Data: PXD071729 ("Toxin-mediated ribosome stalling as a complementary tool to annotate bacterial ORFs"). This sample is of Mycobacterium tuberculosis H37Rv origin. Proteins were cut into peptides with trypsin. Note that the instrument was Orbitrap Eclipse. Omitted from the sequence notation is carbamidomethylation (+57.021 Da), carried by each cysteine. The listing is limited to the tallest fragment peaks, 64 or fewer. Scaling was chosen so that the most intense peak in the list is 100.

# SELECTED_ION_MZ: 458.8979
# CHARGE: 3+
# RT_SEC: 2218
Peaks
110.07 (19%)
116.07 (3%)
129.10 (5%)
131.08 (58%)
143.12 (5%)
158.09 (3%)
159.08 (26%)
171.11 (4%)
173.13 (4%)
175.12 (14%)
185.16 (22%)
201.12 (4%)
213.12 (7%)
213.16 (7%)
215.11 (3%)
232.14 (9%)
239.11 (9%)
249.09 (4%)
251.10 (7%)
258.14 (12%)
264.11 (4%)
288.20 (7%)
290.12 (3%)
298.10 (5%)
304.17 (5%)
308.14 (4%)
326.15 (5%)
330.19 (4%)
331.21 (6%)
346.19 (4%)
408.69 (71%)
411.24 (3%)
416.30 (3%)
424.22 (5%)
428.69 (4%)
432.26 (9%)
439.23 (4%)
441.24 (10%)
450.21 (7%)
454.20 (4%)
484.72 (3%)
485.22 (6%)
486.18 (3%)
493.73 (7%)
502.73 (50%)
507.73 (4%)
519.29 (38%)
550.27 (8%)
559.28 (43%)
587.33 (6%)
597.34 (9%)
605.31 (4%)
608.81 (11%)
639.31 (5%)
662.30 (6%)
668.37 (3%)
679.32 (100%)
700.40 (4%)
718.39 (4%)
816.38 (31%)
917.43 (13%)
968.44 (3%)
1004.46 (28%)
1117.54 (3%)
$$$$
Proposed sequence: SAVLSTHCSTVGR, probability 0.99
Modifications: only the fixed ones
Theoretical neutral mass: 1373.6721 Da
Error: -0.2 ppm
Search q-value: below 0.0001
Protein match: Possible oxidoreductase (Rv0044c, P71701)
Protein positions: 197-209
Protein's organism: Mycobacterium tuberculosis
Measured neutral mass: 1373.672 Da
Order not shown by the fragments: S1-A2
Fragment assignments: y6 = 679.32, y7^2 = 408.69, a2 = 131.08, y9^2 = 502.73, y10^2 = 559.28, y5 = 519.29, y7 = 816.38, y9 = 1004.46, b2 = 159.08, int VL-CO = 185.16, imm(H) = 110.07, y1 = 175.12, y8 = 917.43, b3 = 258.14, y11^2 = 608.81, int TH = 239.11, y2 = 232.14, y4 = 432.26, y10-H2O^2 = 550.27, int VL = 213.16, y9-H2O^2 = 493.73, y8-H2O^2 = 450.21, y3 = 331.21, y6-NH3 = 662.30, int STH = 326.15, int AV-CO = 143.12, int HC = 298.10, int LSTH = 439.23, int LS-CO = 173.13, int STH-H2O = 308.14, int LS = 201.12, int AV = 171.11, y1-NH3 = 158.09, y10 = 1117.54, y2-NH3 = 215.11